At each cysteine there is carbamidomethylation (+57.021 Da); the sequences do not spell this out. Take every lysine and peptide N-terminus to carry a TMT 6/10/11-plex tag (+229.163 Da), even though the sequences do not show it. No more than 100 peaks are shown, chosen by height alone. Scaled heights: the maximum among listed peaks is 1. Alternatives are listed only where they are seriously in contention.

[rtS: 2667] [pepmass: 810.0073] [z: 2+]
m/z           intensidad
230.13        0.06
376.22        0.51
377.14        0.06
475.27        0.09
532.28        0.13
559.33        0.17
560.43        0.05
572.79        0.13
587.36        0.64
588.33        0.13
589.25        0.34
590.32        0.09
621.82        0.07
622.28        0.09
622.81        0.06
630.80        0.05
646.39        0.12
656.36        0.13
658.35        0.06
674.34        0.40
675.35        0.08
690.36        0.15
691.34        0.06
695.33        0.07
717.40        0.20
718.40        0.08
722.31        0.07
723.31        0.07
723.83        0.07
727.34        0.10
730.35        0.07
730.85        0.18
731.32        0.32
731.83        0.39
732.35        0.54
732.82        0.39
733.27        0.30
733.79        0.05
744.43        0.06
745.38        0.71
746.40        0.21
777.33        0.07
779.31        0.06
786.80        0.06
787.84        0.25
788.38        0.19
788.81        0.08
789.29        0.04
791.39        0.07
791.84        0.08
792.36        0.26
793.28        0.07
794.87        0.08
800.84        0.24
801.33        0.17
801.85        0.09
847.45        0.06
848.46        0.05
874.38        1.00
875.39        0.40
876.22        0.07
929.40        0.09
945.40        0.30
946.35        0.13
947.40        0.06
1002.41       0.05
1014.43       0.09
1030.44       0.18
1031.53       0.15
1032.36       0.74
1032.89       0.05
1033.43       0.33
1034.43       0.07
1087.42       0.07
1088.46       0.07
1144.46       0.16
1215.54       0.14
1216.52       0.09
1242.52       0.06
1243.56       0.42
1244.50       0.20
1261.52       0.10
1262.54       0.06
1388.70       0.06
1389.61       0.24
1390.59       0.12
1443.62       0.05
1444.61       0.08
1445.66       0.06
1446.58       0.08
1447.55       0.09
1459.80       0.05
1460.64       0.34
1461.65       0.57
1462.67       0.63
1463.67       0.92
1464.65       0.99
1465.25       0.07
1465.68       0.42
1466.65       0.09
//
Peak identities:
376.22 → y1 +K
475.27 → y2 +V
532.28 → y3 +G
589.25 → y4 +G
690.36 → y5 +T
777.33 → y6 +S
874.38 → y7 +P
945.40 → y8 +A
1032.36 → y9 +S
587.36 → b1 +K
674.34 → b2 +S
745.38 → b3 +A
929.40 → b5 +PS
1030.44 → b6 +T
1087.42 → b7 +G
1144.46 → b8 +G
572.79 → b8^2+
1243.56 → b9 +V
622.28 → b9^2+
1014.43 → y9-H2O
656.36 → b2-H2O
727.34 → b3-H2O
559.33 → a1
646.39 → a2
717.40 → a3
800.84 → parent-H2O^2+
377.14 → y1 isotope
588.33 → b1 isotope
590.32 → y4 isotope
675.35 → b2 isotope
691.34 → y5 isotope
746.40 → b3 isotope
875.39 → y7 isotope
946.35 → y8 isotope
1244.50 → b9 isotope
Suggested sequence: KSAPSTGGVK - high
Modifications: only the fixed ones
Elemental formula: C63[13C]12H130N15[15N]3O20
Calculated mass: 1618.0022 Da
Mass error: -1.4 ppm
Explained intensity: 44%

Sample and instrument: The study covers Homo sapiens and Bos taurus. The sample: strain: MM.1S; material: cells. Cleaved with trypsin. Mass spectrometer Orbitrap Fusion Lumos, fragmentation CID. Low-resolution MS/MS; allow 0.5 m/z on fragment masses.